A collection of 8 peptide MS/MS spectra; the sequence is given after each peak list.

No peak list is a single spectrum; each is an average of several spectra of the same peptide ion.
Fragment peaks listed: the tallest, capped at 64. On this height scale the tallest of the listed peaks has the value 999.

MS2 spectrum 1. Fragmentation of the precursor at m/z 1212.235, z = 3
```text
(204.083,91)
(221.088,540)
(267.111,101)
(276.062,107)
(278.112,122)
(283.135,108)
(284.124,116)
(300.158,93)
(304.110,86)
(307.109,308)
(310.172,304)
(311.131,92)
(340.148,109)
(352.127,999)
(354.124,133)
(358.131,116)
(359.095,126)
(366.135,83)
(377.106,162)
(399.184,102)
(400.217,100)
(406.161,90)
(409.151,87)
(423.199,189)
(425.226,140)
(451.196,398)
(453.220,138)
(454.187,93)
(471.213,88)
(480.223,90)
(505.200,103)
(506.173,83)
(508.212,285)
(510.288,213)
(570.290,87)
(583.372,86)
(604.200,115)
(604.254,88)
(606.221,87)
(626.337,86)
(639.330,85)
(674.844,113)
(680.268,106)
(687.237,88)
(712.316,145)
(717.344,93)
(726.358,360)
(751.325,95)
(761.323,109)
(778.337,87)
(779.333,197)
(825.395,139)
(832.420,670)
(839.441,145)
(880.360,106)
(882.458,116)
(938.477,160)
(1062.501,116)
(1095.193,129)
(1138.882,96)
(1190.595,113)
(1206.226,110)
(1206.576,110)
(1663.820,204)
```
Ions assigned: 310.172 = y(2) +YK, 510.288 = y(4) +SI, 639.330 = y(5) +E, 726.358 = y(6) +S, 839.441 = y(7) +I, 674.844 = y(12)(2+), 1663.820 = y(15) +PFA, 832.420 = y(15)(2+), 938.477 = y(17)(2+) +LV, 1095.193 = y(31)(3+), 221.088 = b(2) +GY, 352.127 = b(3) +M, 451.196 = b(4) +V, 508.212 = b(5) +G, 680.268 = b(7) +N[Deamidated]G, 779.333 = b(8) +V, 606.221 = b(6)-NH3, 761.323 = b(8)-H2O, 423.199 = a(4), 480.223 = a(5), 751.325 = a(8), 1206.226 = p-H2O(3+), 276.062 = internal C[Carbamidomethyl]D, 304.110 = internal SES, 359.095 = internal C[Carbamidomethyl]DT-H2O, 377.106 = internal C[Carbamidomethyl]DT, 453.220 = internal PFAH, 1206.576 = p-H2O(3+)+i
First choice: GYMVGN[Deamidated]GVC[Carbamidomethyl]DTVFDGN[Deamidated]ALVPFAHGMALISESIYK (high, 90%)
Residues whose order the peaks leave open: G1-Y2, N6-G7, C9-A17, L18-V19, P20-A22, H23-L27, S31-I32, Y33-K34

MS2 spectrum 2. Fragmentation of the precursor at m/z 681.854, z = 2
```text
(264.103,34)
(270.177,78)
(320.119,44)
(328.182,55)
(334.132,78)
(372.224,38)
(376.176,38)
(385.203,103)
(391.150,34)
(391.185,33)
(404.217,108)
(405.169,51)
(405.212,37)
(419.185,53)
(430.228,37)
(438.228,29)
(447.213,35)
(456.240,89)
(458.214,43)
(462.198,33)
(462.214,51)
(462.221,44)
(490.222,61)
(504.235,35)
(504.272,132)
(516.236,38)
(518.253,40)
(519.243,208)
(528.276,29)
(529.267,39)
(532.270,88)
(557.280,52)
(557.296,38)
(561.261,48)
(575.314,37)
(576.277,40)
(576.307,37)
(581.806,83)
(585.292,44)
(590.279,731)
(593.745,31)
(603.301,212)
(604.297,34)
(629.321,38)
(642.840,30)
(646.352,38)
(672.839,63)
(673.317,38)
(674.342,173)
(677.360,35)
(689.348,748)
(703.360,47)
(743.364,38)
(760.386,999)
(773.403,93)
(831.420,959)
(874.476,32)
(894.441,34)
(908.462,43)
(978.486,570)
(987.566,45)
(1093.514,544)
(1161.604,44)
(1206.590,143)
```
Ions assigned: 404.217 = y(3) +QTR, 519.243 = y(4) +D, 590.279 = y(5) +A, 689.348 = y(6) +V, 760.386 = y(7) +A, 831.420 = y(8) +A, 978.486 = y(9) +F, 1093.514 = y(10) +D, 1206.590 = y(11) +L, 270.177 = b(3) +GVL, 385.203 = b(4) +D, 532.270 = b(5) +F, 603.301 = b(6) +A, 674.342 = b(7) +A, 773.403 = b(8) +V, 743.364 = y(7)-NH3, 585.292 = b(6)-H2O, 504.272 = a(5), 575.314 = a(6), 646.352 = a(7), 672.839 = p-H2O(2+), 328.182 = internal VLD, 334.132 = internal DFA, 376.176 = internal LDF, 405.169 = internal DFAA, 447.213 = internal LDFA, 604.297 = b(6)+i
First choice: GVLDFAAVADQTR (very high, 99%)
Residues whose order the peaks leave open: G1-V2, Q11-R13

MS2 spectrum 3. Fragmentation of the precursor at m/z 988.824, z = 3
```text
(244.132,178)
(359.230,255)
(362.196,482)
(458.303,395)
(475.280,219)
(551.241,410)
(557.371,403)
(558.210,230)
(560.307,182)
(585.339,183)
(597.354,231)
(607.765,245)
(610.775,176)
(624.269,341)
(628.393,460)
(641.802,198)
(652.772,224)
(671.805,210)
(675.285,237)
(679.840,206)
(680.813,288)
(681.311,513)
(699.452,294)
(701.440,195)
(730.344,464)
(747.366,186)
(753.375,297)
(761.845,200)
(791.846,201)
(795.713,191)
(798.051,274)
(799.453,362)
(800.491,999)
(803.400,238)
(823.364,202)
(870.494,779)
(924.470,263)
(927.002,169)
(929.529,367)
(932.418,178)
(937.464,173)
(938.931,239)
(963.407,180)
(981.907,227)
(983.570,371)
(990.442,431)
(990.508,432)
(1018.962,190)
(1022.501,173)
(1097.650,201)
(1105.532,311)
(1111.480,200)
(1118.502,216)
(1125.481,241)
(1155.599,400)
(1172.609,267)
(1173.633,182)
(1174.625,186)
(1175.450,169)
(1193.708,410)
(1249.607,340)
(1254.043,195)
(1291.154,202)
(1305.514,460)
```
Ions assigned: 359.230 = y(3) +LAR, 458.303 = y(4) +V, 557.371 = y(5) +V, 628.393 = y(6) +A, 699.452 = y(7) +A, 800.491 = y(8) +T, 929.529 = y(9) +E, 1172.609 = y(11) +DQ, 753.375 = y(14)(2+) +EGF, 1118.502 = b(10), 624.269 = b(11)(2+) +E, 680.813 = b(12)(2+) +L, 730.344 = b(13)(2+) +V, 823.364 = b(15)(2+) +EG, 1254.043 = b(23)(2+), 1155.599 = y(11)-NH3, 679.840 = y(13)-H2O(2+), 551.241 = b(10)-NH3(2+), 671.805 = b(12)-H2O(2+)
First choice: KWVDGSTNTEELVEGFDQETAAVVLAR (very high, 99%)
Residues whose order the peaks leave open: K1-E10, E14-G15, D17-Q18, L25-R27

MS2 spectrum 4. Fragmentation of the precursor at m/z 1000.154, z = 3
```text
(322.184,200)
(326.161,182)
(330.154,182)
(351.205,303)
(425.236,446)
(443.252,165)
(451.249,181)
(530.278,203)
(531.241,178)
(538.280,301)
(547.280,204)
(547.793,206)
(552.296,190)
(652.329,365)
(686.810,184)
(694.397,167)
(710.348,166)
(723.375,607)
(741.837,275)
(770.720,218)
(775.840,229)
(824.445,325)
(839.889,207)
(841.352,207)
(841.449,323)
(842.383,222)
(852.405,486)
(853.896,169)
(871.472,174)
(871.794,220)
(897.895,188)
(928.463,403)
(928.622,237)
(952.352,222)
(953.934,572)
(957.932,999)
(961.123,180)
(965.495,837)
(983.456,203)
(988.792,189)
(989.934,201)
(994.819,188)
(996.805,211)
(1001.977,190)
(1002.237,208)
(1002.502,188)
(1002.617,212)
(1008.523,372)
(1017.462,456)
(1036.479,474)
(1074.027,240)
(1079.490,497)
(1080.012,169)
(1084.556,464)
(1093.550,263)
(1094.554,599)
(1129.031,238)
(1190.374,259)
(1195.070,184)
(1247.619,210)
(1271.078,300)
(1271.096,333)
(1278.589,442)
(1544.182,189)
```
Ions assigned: 322.184 = y(2) +FR, 652.329 = y(5) +TTQ, 723.375 = y(6) +A, 852.405 = y(7) +E, 965.495 = y(8) +L, 1093.550 = y(9) +Q, 547.280 = y(9)(2+), 957.932 = y(16)(2+), 1079.490 = y(19)(2+) +SGV, 1129.031 = y(20)(2+) +V, 1278.589 = y(23)(2+) +PAM, 443.252 = b(4), 841.449 = b(8), 928.463 = b(9) +S, 1084.556 = b(11) +GV, 1247.619 = b(12) +Y, 538.280 = y(9)-H2O(2+), 425.236 = b(4)-H2O
First choice: LESLPAMVSGVYSDDNNLQLEATTQFR (very high, 99%)
Residues whose order the peaks leave open: L1-L4, P5-M7, G10-V11, S13-L18, T23-Q25, F26-R27

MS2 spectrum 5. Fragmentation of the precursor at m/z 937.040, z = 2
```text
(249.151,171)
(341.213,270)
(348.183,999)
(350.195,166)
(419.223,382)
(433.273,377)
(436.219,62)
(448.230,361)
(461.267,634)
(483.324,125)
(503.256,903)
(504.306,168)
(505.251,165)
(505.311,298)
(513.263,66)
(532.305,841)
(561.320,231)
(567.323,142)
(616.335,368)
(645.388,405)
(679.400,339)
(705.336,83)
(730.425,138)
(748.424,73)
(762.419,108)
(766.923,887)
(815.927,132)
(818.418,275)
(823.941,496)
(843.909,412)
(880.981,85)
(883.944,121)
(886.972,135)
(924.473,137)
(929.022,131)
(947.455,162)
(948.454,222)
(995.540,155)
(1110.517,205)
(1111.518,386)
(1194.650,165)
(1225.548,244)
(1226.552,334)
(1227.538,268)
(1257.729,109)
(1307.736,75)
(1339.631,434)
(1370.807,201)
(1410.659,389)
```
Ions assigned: 503.256 = y(4), 616.335 = y(5) +L, 1194.650 = y(10), 1307.736 = y(11) +L, 766.923 = y(13)(2+) +PQ, 823.941 = y(14)(2+) +N, 341.213 = b(3) +ILN, 679.400 = b(6) +PQL, 1257.729 = b(11), 1370.807 = b(12) +L, 748.424 = b(7)-H2O
First choice: ILNPQLSIQHILPC[Carbamidomethyl]VK (high, 90%)
Residues whose order the peaks leave open: P4-Q5, S7-I11, P13-K16

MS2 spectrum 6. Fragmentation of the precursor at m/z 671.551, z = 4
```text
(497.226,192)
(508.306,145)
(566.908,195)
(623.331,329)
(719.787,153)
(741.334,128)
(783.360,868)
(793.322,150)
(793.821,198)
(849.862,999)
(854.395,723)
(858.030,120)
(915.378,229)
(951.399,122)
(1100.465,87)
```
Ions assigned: 508.306 = y(4), 623.331 = y(5) +D, 783.360 = y(6) +C[Carbamidomethyl], 854.395 = y(7) +A, 1100.465 = y(9) +DM, 741.334 = y(13)(2+), 849.862 = b(14)(2+), 566.908 = b(14)(3+), 915.378 = b(15)(2+) +M, 497.226 = internal PGVQD
First choice: LFEFMHEMHPGVQDMAC[Carbamidomethyl]DTFLK (high, 90%)
Residues whose order the peaks leave open: L1-H9, P10-Q13, T19-K22

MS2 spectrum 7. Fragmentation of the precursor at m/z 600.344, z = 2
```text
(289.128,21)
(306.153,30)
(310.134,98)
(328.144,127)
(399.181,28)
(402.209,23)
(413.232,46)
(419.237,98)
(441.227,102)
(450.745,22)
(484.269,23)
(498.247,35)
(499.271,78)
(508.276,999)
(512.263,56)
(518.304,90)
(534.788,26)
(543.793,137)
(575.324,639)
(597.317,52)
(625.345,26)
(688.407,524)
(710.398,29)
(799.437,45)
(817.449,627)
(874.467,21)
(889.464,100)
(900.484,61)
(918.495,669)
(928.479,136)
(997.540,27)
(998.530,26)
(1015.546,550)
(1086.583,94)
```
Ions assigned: 306.153 = y(2) +MR, 419.237 = y(3) +L, 518.304 = y(4) +V, 575.324 = y(5) +G, 688.407 = y(6) +L, 817.449 = y(7) +E, 918.495 = y(8) +T, 1015.546 = y(9) +P, 508.276 = y(9)(2+), 1086.583 = y(10) +A, 543.793 = y(10)(2+), 512.263 = b(5), 625.345 = b(6) +L, 289.128 = y(2)-NH3, 402.209 = y(3)-NH3, 799.437 = y(7)-H2O, 900.484 = y(8)-H2O, 450.745 = y(8)-H2O(2+), 997.540 = y(9)-H2O, 499.271 = y(9)-H2O(2+), 534.788 = y(10)-H2O(2+), 484.269 = a(5), 310.134 = internal PTE-H2O, 328.144 = internal PTE, 399.181 = internal APTE, 441.227 = internal PTEL, 498.247 = internal PTELG, 597.317 = internal PTELGV, 998.530 = y(9)-H2O+i
First choice: IAPTELGVLMR (very high, 99%)
Residues whose order the peaks leave open: M10-R11

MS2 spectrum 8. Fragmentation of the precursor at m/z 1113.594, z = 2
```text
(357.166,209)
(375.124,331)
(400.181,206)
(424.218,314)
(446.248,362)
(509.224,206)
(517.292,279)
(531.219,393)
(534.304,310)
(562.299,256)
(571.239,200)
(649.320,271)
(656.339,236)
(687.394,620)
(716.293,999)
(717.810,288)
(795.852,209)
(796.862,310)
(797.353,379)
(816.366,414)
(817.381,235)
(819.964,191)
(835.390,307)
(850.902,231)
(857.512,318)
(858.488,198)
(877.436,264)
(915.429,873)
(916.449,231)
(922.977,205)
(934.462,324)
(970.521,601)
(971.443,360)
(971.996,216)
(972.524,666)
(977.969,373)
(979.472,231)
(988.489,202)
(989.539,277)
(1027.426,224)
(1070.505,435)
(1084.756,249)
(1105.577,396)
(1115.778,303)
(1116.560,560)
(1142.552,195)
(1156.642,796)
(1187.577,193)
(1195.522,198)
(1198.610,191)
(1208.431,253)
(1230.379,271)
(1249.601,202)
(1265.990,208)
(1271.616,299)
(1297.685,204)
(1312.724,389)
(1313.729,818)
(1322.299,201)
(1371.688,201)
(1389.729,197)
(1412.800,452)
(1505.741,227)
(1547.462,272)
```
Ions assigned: 446.248 = y(4), 517.292 = y(5) +A, 687.394 = y(7) +GL, 857.512 = y(9) +GL, 972.524 = y(10) +D, 1156.642 = y(12) +AL, 1312.724 = y(14) +GV, 819.964 = y(18)(2+), 531.219 = b(5), 716.293 = b(8) +GGA, 971.443 = b(11) +VVG, 1070.505 = b(12) +V, 797.353 = b(9)-H2O, 357.166 = internal ALDG, 375.124 = internal VC[Carbamidomethyl]D
First choice: GVVC[Carbamidomethyl]DGGAVVGVALDGLGLAGELK (high, 90%)
Residues whose order the peaks leave open: G1-D5, G7-A8, A13-L14, G16-L17, G18-L19, G21-K24

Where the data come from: Source species: Zea mays. Peptide fragmentation: CID.